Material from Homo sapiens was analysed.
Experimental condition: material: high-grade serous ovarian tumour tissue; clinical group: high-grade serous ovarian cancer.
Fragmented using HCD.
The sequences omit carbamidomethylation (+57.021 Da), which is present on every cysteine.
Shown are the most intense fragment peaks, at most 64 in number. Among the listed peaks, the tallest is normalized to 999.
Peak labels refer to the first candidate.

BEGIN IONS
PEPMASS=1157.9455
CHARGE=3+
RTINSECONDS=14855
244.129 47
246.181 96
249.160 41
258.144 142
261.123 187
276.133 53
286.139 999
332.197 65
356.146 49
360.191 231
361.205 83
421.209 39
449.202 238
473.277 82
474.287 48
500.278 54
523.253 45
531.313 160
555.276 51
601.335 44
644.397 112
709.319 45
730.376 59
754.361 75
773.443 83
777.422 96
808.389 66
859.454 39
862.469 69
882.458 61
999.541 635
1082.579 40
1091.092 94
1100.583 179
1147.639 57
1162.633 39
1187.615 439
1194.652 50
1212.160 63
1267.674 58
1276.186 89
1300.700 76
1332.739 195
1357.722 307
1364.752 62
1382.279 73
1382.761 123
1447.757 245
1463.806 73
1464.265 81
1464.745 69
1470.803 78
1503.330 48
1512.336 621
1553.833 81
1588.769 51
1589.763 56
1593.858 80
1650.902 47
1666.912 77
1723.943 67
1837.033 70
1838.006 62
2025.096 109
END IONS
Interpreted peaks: b2 (286.139), y9 (999.541), y27^2 (1512.336), y11 (1187.615), y13 (1357.722), b11 (1447.757), b3 (449.202), internal PYV (360.191), y24^2 (1332.739), internal YP (261.123), y10 (1100.583), y5 (531.313), a2 (258.144), y6 (644.397), y19 (2025.096), y2 (246.181), y20^2 (1091.092), y23^2 (1276.186), y3 (361.205), y7 (773.443), internal PYVI (473.277), y28^2 (1593.858), y14 (1470.803), y12 (1300.700), y26^2 (1463.806), y25^2 (1382.279), b6 (808.389), y22^2 (1212.160), internal PYVIQE (730.376), y23-NH3^2 (1267.674), y21^2 (1147.639), y9^2 (500.278), internal PTLNE (555.276), internal PEE (356.146), y27-H2O^2 (1503.330), y4 (474.287), internal DK (244.129), internal YPYV (523.253), b5 (709.319), internal PYVIQ (601.335), y10-H2O (1082.579), a3 (421.209)
Candidate: (carb)-EIYPYVIQELRPTLNELGISTPEELGLDKV
Probability: 0.99
Chemical formula: C157H251N37O51; Calculated monoisotopic mass: 3470.8185 Da; Backbone bonds with an ion: 22 of 29; Observed mass: 3470.815 Da